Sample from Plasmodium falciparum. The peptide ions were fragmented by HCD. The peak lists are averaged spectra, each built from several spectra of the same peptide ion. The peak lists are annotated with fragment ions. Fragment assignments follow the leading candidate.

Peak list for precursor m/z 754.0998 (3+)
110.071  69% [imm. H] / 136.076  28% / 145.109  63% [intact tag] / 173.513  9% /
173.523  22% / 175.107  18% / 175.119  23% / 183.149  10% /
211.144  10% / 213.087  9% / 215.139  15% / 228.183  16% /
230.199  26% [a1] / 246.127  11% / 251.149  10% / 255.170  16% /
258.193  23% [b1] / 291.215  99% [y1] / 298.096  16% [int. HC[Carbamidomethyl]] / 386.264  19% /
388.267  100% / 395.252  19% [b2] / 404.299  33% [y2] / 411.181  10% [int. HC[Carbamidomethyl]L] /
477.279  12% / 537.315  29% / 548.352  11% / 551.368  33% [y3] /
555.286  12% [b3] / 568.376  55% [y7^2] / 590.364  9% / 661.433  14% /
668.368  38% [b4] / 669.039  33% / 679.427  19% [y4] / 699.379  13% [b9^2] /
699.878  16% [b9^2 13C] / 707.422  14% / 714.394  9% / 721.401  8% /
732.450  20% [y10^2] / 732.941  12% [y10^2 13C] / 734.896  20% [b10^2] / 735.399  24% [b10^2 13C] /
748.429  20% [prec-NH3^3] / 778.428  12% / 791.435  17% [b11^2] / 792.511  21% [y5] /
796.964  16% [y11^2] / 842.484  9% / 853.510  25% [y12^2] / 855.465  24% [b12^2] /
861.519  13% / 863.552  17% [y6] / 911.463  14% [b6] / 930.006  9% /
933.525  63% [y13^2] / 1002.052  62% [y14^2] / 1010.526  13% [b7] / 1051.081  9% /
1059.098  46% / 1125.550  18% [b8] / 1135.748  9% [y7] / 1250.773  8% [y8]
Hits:
  [iTRAQ4plex]-IHC[Carbamidomethyl]LENVDK[iTRAQ4plex]ALQFLK[iTRAQ4plex], probability 99%
PTMs: an iTRAQ 4-plex tag on the N-terminus, carbamidomethylation on C3, an iTRAQ 4-plex tag on K9 and an iTRAQ 4-plex tag on K15
Monoisotopic mass: 2259.2775 Da
Bonds covered: 14 of 14
Stretches of unproven order: none